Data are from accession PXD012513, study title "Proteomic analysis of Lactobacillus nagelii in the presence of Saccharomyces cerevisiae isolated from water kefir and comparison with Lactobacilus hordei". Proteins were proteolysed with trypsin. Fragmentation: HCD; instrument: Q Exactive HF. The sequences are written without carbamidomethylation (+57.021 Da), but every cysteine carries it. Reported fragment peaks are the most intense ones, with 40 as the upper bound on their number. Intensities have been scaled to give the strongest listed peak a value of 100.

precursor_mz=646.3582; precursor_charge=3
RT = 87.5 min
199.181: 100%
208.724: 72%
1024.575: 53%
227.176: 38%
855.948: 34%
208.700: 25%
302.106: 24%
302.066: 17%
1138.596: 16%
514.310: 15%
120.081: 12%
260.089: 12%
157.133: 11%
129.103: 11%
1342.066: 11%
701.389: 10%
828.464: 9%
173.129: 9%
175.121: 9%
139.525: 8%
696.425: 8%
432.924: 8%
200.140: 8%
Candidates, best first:
  ILSGDLSLNPVQWPNKR | 0.90
Calculated monoisotopic mass: 1936.0530 Da | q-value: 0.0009 | Observed mass: 1936.053 Da | Residues the ladder does not order: S3-L8, P10-V11, Q12-W13, P14-K16
Marked peaks:
199.181: 100% = a2
208.724: 72% = unassigned
1024.575: 53% = y8
227.176: 38% = b2
855.948: 34% = y15++
208.700: 25% = unassigned
302.106: 24% = unassigned
302.066: 17% = unassigned
1138.596: 16% = y9
514.310: 15% = y4
120.081: 12% = unassigned
260.089: 12% = internal SGD
157.133: 11% = unassigned
129.103: 11% = unassigned
1342.066: 11% = unassigned
701.389: 10% = unassigned
828.464: 9% = y6
173.129: 9% = unassigned
175.121: 9% = y1
139.525: 8% = unassigned
696.425: 8% = unassigned
432.924: 8% = unassigned
200.140: 8% = unassigned